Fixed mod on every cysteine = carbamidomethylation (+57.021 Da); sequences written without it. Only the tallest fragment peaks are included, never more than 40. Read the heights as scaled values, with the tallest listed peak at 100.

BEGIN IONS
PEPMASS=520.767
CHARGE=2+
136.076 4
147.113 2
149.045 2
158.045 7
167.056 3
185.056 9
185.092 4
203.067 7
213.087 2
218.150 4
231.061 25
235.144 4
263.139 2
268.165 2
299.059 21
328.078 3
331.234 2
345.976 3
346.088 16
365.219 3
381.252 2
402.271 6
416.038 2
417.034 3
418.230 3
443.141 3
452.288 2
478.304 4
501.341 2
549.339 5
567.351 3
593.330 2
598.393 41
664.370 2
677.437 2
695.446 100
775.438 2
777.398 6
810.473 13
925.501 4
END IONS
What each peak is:
147.11,y1
218.15,y2
331.23,y3
402.27,y4
501.34,y5
598.39,y6
695.45,y7
810.47,y8
925.50,y9
231.06,b2
346.09,b3
443.14,b4
328.08,b3-H2O
203.07,a2
185.09,internal DP-CO
213.09,internal DP
268.17,internal PVA
365.22,internal PPVA
381.25,internal PVAL
452.29,internal PVALA
478.30,internal PPVAL
549.34,internal PPVALA
Best match: N[+0.9840]DDPPVALAK
Match probability: 0.99
Modified residues: deamidation on N1; Formula: C45H73N11O17; Monoisotopic mass: 1039.5186 Da; Share of listed intensity explained: 76%; Bonds covered: 9 of 9; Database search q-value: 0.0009; Neutral mass: 1039.519 Da; Order not fixed by the main ion series: none

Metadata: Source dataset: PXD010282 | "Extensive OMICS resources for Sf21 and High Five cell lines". The study's record names Spodoptera frugiperda and Trichoplusia ni. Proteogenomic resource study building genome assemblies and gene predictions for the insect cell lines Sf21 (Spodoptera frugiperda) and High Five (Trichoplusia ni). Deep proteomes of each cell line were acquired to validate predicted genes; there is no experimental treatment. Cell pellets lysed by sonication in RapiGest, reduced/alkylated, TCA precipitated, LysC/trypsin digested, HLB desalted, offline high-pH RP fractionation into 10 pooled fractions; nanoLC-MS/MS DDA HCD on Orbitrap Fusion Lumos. Recorded for this sample: strain: High Five; material: cells; extract: tryptic peptides, high pH reversed-phase prefractionated; method: MaxQuant Andromeda peak list, HCD FTMS. enzyme=trypsin. Where isotope peaks gave a fragment's charge, it was converted to its singly charged m/z.